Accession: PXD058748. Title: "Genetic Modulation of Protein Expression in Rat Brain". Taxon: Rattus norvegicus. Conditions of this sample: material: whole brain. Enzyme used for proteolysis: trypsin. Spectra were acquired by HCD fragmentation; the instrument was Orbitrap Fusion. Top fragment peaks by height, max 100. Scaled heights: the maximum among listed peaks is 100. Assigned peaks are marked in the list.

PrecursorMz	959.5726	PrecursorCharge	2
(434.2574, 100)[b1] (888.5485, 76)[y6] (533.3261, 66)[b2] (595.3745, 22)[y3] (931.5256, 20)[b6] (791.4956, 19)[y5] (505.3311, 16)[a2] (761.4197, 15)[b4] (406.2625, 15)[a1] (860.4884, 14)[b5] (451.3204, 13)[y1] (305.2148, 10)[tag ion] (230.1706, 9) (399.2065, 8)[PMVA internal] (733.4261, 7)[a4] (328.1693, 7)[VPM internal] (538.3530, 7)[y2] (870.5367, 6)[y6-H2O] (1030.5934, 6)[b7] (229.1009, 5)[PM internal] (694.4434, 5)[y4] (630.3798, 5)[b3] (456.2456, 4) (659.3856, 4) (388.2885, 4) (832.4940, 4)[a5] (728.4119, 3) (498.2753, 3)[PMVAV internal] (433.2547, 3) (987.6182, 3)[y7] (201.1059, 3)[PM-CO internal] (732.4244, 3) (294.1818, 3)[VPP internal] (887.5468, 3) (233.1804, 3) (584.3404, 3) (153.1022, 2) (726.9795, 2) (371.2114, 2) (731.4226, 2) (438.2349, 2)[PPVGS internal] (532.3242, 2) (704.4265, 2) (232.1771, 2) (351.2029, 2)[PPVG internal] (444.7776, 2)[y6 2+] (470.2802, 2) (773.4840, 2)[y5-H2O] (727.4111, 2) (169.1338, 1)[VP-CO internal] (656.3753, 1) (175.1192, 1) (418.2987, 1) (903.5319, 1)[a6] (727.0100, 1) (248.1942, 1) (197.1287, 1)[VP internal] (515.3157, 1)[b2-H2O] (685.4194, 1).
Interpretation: [TMTpro]-EVPMVAVPPVGSK[TMTpro] (99%)
Elemental formula: C75[13C]14H150N16[15N]4O23S
Calculated mass: 1917.1255 Da
Mass error: +2.7 ppm
Intensity explained: 88%
Order not fixed by the main ion series: none